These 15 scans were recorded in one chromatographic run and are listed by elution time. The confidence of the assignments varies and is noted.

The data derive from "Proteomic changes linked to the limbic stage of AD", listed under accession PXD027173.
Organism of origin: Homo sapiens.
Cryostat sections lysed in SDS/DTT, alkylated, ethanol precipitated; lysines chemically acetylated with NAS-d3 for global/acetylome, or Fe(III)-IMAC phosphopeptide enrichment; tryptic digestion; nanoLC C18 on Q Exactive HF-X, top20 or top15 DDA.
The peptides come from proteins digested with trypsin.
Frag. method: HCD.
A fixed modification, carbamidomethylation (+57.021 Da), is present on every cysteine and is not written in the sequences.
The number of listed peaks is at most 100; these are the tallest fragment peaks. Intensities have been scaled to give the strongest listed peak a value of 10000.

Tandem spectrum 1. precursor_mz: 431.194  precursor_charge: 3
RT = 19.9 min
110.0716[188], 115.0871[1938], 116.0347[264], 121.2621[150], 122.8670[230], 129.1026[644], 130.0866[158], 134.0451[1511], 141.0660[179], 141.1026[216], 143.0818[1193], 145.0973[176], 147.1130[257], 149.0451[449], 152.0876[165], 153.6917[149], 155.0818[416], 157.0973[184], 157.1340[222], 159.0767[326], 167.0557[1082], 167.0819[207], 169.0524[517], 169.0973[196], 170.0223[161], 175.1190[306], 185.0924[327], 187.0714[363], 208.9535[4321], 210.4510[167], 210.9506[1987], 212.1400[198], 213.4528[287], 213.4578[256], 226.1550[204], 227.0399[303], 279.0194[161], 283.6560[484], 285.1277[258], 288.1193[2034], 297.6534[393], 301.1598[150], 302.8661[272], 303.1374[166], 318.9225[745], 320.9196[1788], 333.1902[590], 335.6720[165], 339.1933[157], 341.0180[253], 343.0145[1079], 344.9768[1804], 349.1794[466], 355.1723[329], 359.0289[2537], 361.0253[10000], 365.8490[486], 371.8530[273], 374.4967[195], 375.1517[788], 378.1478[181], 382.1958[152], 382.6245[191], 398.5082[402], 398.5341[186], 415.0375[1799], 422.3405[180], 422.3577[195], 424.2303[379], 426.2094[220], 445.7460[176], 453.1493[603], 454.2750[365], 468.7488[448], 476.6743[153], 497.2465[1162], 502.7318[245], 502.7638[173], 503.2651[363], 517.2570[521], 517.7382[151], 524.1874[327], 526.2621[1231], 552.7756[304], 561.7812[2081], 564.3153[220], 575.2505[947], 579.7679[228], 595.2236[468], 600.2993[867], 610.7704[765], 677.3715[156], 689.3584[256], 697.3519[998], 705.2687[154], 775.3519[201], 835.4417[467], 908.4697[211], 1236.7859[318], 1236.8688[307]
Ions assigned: nothing assigned
Top hit: no peptide assigned
Observed mass: 1290.560 Da

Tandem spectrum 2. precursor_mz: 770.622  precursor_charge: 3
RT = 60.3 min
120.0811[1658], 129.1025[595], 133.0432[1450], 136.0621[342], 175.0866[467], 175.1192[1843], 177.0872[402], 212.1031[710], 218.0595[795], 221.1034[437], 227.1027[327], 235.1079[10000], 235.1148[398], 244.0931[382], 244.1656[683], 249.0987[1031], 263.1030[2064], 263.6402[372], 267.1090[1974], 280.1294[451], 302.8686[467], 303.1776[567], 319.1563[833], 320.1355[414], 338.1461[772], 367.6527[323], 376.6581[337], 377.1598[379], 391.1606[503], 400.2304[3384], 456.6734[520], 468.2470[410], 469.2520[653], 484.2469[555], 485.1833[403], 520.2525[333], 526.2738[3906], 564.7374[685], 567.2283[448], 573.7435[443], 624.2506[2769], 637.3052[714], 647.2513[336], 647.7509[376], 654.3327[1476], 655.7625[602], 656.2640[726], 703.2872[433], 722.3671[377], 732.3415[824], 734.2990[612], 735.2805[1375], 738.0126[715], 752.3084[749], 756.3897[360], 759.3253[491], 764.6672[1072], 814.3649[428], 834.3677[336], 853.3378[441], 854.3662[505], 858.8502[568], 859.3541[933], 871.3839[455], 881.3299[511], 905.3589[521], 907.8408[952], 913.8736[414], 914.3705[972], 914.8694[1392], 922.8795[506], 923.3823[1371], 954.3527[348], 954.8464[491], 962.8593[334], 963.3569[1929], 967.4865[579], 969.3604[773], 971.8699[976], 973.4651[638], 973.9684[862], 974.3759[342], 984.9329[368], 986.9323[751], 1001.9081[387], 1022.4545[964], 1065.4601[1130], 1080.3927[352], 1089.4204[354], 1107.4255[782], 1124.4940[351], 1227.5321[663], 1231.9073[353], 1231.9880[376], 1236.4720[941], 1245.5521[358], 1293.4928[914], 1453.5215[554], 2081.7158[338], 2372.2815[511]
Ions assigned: nothing assigned
Top hit: none found
Observed mass: 2308.844 Da

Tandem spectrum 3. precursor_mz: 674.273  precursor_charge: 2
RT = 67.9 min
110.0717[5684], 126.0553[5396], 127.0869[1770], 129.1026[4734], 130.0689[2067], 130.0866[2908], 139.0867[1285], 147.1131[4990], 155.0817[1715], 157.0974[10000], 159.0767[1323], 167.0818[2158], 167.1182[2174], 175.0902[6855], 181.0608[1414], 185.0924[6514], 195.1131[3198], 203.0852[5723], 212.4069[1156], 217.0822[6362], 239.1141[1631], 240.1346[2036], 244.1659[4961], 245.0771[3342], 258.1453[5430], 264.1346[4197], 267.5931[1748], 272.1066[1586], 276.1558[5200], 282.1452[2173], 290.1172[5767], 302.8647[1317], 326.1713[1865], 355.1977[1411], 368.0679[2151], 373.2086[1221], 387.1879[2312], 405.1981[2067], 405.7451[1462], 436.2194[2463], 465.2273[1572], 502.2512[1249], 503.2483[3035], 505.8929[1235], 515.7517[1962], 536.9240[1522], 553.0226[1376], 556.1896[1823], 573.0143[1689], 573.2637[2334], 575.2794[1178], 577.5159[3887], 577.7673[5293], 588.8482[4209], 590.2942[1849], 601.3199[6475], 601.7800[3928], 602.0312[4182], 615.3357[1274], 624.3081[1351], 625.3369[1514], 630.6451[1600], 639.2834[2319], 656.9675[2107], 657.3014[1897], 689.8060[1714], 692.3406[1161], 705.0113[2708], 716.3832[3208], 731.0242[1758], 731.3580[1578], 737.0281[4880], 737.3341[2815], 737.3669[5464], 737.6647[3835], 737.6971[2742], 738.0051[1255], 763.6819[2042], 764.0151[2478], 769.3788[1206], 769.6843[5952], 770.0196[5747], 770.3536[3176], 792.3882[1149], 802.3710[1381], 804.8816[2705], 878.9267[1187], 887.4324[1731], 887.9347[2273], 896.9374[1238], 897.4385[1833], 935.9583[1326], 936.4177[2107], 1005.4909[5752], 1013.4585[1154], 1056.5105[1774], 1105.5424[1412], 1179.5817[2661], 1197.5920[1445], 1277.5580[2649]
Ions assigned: 147.1131 -> y1, 244.1659 -> y2, 373.2086 -> y3, 502.2512 -> y4, 615.3357 -> y5, 716.3832 -> y6, 245.0771 -> b2, 129.1026 -> y1-H2O, 130.0866 -> y1-NH3, 355.1977 -> y3-H2O, 1005.4909 -> y9-H3PO4, 503.2483 -> y9-H3PO4++, 217.0822 -> a2
Top hit: DEGS(ph)YTLEEPK - 0.90
Organism: Homo sapiens
Observed mass: 1346.531 Da

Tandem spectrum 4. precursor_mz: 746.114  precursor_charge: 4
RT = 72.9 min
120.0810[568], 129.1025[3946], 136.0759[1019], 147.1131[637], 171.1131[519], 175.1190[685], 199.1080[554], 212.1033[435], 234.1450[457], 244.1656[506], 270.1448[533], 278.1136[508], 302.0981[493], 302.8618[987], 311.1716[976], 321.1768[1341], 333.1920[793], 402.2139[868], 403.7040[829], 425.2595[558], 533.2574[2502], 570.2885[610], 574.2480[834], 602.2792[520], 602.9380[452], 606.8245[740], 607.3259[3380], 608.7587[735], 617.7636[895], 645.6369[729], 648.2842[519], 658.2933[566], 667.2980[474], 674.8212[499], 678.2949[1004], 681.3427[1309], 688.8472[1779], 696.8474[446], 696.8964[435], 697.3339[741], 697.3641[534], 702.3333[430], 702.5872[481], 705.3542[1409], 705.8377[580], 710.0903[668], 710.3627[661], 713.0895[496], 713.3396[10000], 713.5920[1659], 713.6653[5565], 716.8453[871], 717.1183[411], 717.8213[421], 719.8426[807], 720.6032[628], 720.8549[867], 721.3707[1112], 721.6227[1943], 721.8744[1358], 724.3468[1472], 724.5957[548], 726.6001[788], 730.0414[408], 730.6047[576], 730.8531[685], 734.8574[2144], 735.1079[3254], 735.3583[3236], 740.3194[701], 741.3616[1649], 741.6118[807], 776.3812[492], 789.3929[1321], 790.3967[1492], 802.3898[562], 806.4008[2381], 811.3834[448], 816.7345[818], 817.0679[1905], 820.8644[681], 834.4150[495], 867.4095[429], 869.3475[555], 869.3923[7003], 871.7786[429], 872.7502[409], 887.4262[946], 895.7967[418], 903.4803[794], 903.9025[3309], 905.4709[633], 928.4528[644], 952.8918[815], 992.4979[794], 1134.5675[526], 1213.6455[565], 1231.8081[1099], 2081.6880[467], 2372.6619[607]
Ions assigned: nothing assigned
Top hit: unassigned
Observed mass: 2980.427 Da

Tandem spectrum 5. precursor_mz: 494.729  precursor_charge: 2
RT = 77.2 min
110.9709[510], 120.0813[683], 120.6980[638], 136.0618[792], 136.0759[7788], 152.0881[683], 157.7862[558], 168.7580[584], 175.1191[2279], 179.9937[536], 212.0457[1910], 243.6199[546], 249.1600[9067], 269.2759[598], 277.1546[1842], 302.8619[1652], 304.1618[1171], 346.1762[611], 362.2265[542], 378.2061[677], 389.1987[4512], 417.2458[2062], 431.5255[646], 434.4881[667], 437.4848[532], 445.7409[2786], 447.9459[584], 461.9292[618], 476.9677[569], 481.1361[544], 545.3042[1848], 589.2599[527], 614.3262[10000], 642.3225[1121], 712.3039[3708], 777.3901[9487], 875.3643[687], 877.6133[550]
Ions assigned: 175.1191 -> y1, 304.1618 -> y2, 417.2458 -> y3, 545.3042 -> y4, 712.3039 -> y5, 875.3643 -> y6, 277.1546 -> b2, 614.3262 -> y5-H3PO4, 777.3901 -> y6-H3PO4, 389.1987 -> y6-H3PO4++, 346.1762 -> b3-H3PO4, 249.1600 -> a2, 445.7409 -> prec-H3PO4++, 136.0759 -> imm Y
Top hit: LYS(ph)QLER - 0.98
Observed mass: 987.443 Da

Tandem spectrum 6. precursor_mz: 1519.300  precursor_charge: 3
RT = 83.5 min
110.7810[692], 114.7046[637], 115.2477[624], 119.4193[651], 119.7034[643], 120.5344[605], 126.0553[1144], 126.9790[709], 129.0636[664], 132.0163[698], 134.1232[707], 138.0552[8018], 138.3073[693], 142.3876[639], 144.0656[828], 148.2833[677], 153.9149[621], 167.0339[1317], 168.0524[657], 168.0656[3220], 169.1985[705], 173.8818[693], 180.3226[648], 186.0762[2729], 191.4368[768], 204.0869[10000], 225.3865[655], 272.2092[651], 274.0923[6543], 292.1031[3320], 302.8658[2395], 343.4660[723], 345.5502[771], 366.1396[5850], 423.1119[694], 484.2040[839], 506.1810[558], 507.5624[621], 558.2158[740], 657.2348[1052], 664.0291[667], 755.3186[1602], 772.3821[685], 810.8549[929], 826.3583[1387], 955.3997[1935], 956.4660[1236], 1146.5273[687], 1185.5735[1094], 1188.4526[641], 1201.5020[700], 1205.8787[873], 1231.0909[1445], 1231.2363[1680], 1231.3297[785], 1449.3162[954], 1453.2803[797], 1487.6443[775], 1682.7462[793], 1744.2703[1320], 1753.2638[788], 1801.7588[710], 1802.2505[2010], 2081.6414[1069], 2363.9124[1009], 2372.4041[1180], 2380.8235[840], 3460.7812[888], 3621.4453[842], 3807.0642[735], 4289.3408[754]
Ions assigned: nothing assigned
Top hit: no confident match
Observed mass: 4554.878 Da

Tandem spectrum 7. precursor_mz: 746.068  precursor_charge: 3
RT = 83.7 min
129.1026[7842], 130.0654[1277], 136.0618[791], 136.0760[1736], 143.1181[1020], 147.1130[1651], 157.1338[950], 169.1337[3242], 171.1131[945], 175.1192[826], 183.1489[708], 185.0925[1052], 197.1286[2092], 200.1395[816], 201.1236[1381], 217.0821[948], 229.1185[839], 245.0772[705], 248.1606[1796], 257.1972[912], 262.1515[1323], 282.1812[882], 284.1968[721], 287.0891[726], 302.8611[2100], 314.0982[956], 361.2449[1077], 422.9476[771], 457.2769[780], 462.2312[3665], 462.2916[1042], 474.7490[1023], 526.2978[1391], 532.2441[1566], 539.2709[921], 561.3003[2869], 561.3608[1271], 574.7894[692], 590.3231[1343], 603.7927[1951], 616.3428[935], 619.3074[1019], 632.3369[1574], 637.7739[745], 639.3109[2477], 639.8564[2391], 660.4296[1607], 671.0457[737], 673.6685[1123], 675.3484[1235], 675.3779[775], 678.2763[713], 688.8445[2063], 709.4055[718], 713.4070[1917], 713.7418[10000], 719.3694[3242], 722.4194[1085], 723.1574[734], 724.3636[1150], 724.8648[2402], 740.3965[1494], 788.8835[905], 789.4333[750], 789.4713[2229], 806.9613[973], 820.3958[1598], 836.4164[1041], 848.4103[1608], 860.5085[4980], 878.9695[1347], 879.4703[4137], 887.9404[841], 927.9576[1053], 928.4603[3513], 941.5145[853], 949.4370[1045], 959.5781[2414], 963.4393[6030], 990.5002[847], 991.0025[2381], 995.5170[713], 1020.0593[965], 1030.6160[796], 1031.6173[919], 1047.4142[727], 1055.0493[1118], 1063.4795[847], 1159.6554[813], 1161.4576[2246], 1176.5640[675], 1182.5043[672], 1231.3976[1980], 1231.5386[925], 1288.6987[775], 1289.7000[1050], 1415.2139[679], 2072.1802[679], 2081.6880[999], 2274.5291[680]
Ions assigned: nothing assigned
Top hit: no peptide assigned
Observed mass: 2235.182 Da

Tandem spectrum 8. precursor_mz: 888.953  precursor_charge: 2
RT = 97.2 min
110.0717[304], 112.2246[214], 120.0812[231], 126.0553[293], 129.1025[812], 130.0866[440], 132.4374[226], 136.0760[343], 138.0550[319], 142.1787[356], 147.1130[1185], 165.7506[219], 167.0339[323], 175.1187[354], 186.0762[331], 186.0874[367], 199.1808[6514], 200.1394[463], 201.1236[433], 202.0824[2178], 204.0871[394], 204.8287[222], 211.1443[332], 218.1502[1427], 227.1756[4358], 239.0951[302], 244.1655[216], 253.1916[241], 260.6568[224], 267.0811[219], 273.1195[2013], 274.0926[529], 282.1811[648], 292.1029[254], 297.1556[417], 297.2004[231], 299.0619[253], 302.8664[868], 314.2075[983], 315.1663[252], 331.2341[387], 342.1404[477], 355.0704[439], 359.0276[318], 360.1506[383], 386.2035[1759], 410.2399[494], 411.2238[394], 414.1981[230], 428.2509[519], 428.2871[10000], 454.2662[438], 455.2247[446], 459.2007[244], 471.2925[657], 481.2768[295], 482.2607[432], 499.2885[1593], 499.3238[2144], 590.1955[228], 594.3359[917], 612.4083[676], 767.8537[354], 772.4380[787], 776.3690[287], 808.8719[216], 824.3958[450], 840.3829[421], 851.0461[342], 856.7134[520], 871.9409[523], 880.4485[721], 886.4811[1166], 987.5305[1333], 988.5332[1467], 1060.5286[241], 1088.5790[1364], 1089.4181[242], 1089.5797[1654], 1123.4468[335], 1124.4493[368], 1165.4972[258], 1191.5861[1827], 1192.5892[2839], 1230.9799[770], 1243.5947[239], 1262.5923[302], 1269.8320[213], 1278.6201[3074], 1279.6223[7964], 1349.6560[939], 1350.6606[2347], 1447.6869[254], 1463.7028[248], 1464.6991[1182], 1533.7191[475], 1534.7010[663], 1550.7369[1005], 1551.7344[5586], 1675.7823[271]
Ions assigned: 147.1130 -> y1, 331.2341 -> y3, 1088.5790 -> y9, 1349.6560 -> y11, 202.0824 -> b2, 315.1663 -> b3, 428.2509 -> b4, 129.1025 -> y1-H2O, 130.0866 -> y1-NH3, 314.2075 -> y3-NH3, 297.1556 -> b3-H2O, 410.2399 -> b4-H2O, 411.2238 -> b4-NH3, 880.4485 -> prec-NH3++, 1089.5797 -> y9 isotope
Top hit: NSLLNM(ox)ICQQVEAIK - 0.50; or NSLLNM(ox)ICQQVEIAK - 0.10
These differ by one swap of neighbours.
Observed mass: 1775.891 Da

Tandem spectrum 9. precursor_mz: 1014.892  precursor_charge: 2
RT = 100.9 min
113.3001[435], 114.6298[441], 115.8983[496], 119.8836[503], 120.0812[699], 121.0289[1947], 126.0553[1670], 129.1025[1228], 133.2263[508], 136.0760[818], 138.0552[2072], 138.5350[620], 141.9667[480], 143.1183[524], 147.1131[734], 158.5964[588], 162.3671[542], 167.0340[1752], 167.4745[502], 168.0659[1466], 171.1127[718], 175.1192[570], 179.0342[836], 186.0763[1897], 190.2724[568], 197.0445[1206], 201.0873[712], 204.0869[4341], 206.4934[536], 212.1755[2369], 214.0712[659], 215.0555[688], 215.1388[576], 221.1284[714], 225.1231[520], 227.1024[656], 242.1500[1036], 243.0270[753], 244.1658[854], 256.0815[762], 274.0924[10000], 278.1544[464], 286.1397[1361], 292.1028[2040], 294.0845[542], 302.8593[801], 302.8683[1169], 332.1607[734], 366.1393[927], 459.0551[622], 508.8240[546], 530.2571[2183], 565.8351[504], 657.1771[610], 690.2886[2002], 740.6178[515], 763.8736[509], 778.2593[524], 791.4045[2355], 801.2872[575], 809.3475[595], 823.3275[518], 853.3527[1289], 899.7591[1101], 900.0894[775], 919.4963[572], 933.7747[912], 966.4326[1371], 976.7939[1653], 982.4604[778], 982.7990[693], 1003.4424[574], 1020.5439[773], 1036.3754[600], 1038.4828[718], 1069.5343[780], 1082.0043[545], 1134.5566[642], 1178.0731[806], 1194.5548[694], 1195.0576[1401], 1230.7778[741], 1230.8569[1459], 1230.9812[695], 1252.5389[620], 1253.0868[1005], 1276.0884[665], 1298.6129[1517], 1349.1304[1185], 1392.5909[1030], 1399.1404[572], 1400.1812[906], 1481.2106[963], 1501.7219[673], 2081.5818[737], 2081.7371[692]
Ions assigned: 175.1192 -> y1, 530.2571 -> y4, 690.2886 -> y5, 853.3527 -> y6, 966.4326 -> y7, 286.1397 -> b3, 823.3275 -> y13-H3PO4++, 136.0760 -> imm Y
Top hit: GDIYCS(ph)DTALYCPEER - 0.70; or GDIYCSDT(ph)ALYCPEER - 0.10; or GDIY(ph)CSDTALYCPEER - 0.05
The doubt is over which residue is modified.
Organism: Homo sapiens
Observed mass: 2027.769 Da

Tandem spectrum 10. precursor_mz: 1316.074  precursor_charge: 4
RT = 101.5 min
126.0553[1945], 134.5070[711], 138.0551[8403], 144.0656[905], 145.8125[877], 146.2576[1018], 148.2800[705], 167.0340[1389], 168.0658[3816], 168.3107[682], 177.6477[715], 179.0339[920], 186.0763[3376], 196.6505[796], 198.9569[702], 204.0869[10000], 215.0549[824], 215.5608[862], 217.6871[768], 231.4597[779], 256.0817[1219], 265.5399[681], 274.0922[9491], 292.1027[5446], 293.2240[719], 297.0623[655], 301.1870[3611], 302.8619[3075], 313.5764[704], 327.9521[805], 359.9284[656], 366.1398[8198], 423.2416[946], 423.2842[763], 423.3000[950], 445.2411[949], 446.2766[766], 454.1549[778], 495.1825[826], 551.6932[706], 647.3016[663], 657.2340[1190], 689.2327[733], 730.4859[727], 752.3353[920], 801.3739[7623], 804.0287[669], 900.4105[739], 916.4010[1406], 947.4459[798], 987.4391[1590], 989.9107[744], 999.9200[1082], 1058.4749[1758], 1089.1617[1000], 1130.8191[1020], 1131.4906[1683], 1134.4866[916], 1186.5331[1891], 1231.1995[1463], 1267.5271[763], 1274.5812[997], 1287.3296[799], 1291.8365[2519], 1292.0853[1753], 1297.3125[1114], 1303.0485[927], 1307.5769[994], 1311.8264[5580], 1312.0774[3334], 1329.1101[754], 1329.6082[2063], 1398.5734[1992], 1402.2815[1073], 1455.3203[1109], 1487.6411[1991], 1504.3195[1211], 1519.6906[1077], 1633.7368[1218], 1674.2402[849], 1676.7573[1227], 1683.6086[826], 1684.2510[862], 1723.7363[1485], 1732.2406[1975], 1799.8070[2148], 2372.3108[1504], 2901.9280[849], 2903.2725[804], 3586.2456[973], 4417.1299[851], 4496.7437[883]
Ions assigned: nothing assigned
Top hit: none found
Observed mass: 5260.267 Da

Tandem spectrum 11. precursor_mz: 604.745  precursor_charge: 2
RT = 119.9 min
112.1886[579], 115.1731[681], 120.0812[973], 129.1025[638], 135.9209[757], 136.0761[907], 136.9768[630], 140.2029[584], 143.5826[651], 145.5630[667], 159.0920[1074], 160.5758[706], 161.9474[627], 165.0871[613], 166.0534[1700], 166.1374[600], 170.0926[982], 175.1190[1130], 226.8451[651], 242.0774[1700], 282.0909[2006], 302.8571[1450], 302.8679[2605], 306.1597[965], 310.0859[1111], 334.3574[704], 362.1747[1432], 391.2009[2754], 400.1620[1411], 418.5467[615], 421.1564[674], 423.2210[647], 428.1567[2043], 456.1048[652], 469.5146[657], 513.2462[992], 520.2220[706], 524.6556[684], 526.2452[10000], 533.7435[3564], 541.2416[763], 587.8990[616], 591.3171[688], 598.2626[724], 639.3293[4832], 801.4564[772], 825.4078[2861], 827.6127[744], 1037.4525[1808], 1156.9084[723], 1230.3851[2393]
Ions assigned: 175.1190 -> y1, 306.1597 -> y2, 526.2452 -> y4, 639.3293 -> y5, 825.4078 -> y6, 136.0761 -> imm Y, 159.0920 -> imm W
Top hit: TS(ph)DWLGYMR - 0.45; or T(ph)SDWLGYMR - 0.40
The doubt is over which residue is modified.
Organism: Homo sapiens
Observed mass: 1207.475 Da

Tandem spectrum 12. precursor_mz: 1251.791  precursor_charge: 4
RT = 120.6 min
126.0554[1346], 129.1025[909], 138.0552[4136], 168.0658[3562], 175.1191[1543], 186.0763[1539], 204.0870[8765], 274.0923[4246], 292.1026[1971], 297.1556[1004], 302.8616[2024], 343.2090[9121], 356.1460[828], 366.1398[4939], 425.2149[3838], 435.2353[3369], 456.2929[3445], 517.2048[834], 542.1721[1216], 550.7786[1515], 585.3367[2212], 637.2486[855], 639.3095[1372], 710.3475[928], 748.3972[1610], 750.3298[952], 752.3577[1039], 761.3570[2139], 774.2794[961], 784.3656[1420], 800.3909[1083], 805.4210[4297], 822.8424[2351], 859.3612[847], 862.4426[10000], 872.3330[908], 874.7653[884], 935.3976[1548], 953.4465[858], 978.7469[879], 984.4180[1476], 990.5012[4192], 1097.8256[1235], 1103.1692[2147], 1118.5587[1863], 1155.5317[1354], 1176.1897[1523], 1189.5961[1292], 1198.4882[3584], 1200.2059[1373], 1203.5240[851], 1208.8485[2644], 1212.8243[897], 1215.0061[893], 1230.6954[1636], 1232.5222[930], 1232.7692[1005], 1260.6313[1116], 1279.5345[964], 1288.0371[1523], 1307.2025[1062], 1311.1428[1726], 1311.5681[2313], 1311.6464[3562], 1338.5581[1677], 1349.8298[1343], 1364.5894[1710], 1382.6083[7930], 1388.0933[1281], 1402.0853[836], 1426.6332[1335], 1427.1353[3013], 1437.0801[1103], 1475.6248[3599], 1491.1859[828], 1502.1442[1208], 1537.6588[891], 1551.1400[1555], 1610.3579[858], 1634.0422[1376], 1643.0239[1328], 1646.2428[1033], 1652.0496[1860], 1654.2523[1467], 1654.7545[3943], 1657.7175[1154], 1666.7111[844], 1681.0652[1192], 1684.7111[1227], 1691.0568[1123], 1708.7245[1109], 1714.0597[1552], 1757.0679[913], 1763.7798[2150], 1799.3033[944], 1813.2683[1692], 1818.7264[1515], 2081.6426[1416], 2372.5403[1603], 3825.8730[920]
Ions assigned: nothing assigned
Top hit: no reliable match
Observed mass: 5003.135 Da

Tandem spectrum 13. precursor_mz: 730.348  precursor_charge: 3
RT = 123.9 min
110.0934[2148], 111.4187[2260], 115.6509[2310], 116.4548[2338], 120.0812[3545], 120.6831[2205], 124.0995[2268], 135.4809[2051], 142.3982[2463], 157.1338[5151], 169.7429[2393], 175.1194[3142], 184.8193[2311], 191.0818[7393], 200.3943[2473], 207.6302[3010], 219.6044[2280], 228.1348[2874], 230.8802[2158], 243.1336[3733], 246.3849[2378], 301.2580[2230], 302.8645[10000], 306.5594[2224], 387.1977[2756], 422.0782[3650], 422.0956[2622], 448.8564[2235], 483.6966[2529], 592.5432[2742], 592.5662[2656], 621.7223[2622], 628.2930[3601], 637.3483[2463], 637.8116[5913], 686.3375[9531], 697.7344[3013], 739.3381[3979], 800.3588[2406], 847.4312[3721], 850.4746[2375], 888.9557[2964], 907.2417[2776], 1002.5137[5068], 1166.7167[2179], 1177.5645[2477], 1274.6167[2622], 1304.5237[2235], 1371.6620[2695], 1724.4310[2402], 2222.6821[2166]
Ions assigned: 175.1194 -> y1, 1274.6167 -> y11, 637.8116 -> y11++, 1371.6620 -> y12, 686.3375 -> y12++, 228.1348 -> b3, 637.3483 -> y12-H3PO4++, 800.3588 -> b9-H2O, 120.0812 -> imm F
Top hit: AVGT(ph)PVAAAPSS(ph)GFAPGFLRR - 0.15; or AVGT(ph)PVAAAPS(ph)SGFAPGFLRR - 0.10
The doubt is over which residue is modified.
Observed mass: 2188.022 Da

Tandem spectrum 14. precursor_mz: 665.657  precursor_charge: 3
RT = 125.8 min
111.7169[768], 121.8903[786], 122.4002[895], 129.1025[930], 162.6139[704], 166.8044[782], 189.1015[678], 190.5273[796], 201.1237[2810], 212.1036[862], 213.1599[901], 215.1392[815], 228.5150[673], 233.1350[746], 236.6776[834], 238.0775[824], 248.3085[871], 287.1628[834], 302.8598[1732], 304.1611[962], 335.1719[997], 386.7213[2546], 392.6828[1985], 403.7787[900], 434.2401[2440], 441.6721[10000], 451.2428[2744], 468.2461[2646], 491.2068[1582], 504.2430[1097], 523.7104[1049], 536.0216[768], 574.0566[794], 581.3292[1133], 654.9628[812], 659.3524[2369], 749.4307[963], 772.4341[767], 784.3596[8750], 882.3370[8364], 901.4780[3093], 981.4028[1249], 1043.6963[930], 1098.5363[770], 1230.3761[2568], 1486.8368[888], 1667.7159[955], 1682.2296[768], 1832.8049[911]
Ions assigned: nothing assigned
Top hit: not identified
Observed mass: 1993.949 Da

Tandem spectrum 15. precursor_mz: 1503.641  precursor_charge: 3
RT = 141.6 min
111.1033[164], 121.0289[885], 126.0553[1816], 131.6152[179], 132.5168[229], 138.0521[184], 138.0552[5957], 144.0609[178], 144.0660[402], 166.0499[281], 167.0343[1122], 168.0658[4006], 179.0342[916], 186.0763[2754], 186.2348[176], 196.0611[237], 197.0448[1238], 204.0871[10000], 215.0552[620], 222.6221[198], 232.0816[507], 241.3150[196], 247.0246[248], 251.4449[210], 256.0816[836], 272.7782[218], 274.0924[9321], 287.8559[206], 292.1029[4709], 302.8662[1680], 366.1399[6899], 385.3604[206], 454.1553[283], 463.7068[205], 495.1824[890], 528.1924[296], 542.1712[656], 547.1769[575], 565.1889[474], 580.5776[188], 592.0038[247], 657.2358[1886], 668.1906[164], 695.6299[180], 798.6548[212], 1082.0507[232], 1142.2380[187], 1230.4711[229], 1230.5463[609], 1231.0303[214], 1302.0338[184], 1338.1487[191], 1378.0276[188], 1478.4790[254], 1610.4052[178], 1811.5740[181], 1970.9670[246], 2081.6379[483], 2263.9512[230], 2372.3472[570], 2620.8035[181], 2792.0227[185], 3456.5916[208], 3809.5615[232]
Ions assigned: nothing assigned
Top hit: no confident match
Observed mass: 4507.901 Da